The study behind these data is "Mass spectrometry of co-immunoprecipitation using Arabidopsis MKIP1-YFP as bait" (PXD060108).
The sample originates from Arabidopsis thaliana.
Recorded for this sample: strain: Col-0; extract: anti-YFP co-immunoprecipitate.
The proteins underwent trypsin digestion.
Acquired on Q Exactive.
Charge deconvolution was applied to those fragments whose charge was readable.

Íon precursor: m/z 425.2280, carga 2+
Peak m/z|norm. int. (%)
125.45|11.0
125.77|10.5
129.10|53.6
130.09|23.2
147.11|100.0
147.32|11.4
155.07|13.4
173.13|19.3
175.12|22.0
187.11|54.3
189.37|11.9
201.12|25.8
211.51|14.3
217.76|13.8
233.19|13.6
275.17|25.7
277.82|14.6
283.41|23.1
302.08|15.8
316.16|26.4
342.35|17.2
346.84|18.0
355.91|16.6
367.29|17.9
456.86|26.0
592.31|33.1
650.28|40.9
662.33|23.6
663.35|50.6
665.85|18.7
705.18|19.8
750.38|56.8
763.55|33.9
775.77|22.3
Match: VSAGPYQK
Est. probability: 99%
Formula: C38H60N10O12
Monoisotopic mass: 848.4392 Da
Precursor error: +2.6 ppm
Matched intensity: 44%
Cleavages seen: 5 of 7
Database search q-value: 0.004
Order not shown by the fragments: G4-Y6
Ion assignments: 129.10 [y1-H2O], 130.09 [y1-NH3], 147.11 [y1], 187.11 [b2], 275.17 [y2], 592.31 [y5], 663.35 [y6], 750.38 [y7]